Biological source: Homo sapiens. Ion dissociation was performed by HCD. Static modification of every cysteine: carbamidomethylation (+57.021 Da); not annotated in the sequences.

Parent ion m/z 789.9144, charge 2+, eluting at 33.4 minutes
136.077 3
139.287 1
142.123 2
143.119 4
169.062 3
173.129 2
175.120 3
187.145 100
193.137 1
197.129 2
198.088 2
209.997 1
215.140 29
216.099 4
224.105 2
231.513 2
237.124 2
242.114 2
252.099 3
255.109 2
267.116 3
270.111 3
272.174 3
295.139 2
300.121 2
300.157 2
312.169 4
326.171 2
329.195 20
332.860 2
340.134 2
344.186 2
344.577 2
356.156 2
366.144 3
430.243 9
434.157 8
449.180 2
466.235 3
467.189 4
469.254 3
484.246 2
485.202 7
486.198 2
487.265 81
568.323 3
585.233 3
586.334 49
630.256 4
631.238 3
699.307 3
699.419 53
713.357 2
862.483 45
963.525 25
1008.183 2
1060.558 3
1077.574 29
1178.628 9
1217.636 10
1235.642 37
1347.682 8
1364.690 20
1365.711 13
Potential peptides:
1. TLQ(deam)GTNTYLVGTGPR [very high]
Modifications: deamidation on Q3
Chemical formula: C68H111N19O24
Error: +5.9 ppm
Cleavages seen: 13 of 14
Neutral mass: 1577.814 Da
Order taken from the database: T1-L2
Explained peaks: [(175.120, "y(1)"), (272.174, "y(2)"), (329.195, "y(3)"), (430.243, "y(4)"), (487.265, "y(5)"), (586.334, "y(6)"), (699.419, "y(7)"), (862.483, "y(8)"), (963.525, "y(9)"), (1077.574, "y(10)"), (1178.628, "y(11)"), (1235.642, "y(12)"), (1364.690, "y(13)"), (215.140, "b(2)"), (344.186, "b(3)"), (312.169, "y(3)-NH3"), (469.254, "y(5)-H2O"), (568.323, "y(6)-H2O"), (1217.636, "y(12)-H2O"), (197.129, "b(2)-H2O"), (326.171, "b(3)-H2O"), (484.246, "b(5)-H2O"), (187.145, "a(2)"), (198.088, "int TN-H2O"), (216.099, "int TN"), (300.157, "int LQ(deam)G"), (136.077, "immonium Y")]